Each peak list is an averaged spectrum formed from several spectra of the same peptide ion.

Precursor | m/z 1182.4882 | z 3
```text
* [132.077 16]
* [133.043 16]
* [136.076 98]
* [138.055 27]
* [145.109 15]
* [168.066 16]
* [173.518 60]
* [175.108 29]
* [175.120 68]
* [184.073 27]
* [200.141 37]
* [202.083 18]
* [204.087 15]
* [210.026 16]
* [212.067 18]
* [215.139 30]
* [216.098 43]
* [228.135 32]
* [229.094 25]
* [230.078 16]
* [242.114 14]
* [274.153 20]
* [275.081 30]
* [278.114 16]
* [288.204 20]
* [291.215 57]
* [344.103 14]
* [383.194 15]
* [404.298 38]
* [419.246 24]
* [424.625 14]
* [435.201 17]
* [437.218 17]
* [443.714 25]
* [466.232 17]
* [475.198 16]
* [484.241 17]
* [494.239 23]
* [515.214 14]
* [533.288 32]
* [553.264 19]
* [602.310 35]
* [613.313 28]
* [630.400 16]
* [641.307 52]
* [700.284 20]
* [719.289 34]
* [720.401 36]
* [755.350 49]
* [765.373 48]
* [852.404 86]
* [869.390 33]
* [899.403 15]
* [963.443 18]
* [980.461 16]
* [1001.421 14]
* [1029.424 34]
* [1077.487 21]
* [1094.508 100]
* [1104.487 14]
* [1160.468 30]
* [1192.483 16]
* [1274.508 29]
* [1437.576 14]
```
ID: [+144.1021]-EYGFNNC[+57.0215]MNYTNINC[+57.0215]SNINQSYS[+79.9663]NMIR (99%)
PTMs: an iTRAQ 4-plex tag on the N-terminus, carbamidomethylation on C7, carbamidomethylation on C15 and phosphorylation on S23 | Elemental formula: C141[13C]3H218N42[15N]O52PS4 | Theoretical neutral mass: 3544.4427 Da | Share of listed intensity explained: 65% | Order not shown by the fragments: T11-I18, N19-Y22
Interpreted peaks:
```text
* [132.077 16] "?"
* [133.043 16] "Imm-C(cam)"
* [136.076 98] "Imm-Y"
* [138.055 27] "?"
* [145.109 15] "intact tag"
* [168.066 16] "?"
* [173.518 60] "?"
* [175.108 29] "?"
* [175.120 68] "y1"
* [184.073 27] "internal SN-H2O"
* [200.141 37] "internal NI-CO"
* [202.083 18] "internal SN"
* [204.087 15] "?"
* [210.026 16] "?"
* [212.067 18] "?"
* [215.139 30] "?"
* [216.098 43] "internal TN"
* [228.135 32] "internal NI"
* [229.094 25] "internal NN"
* [230.078 16] "?"
* [242.114 14] "?"
* [274.153 20] "b1"
* [275.081 30] "internal NC[+57.0215]"
* [278.114 16] "internal NY"
* [288.204 20] "y2"
* [291.215 57] "?"
* [344.103 14] "?"
* [383.194 15] "y6-H3PO4 2+"
* [404.298 38] "?"
* [419.246 24] "y3"
* [424.625 14] "?"
* [435.201 17] "?"
* [437.218 17] "b2"
* [443.714 25] "?"
* [466.232 17] "?"
* [475.198 16] "internal INC[+57.0215]S"
* [484.241 17] "?"
* [494.239 23] "b3"
* [515.214 14] "?"
* [533.288 32] "y4"
* [553.264 19] "?"
* [602.310 35] "y5-H3PO4"
* [613.313 28] "a4"
* [630.400 16] "?"
* [641.307 52] "b4"
* [700.284 20] "y5"
* [719.289 34] "?"
* [720.401 36] "?"
* [755.350 49] "b5"
* [765.373 48] "y6-H3PO4"
* [852.404 86] "y7-H3PO4"
* [869.390 33] "b6"
* [899.403 15] "?"
* [963.443 18] "?"
* [980.461 16] "y8-H3PO4"
* [1001.421 14] "a7"
* [1029.424 34] "b7"
* [1077.487 21] "?"
* [1094.508 100] "y9-H3PO4"
* [1104.487 14] "?"
* [1160.468 30] "b8"
* [1192.483 16] "y9"
* [1274.508 29] "b9"
* [1437.576 14] "b10"
```

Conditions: Biological source: Plasmodium falciparum. Fragmentation by HCD.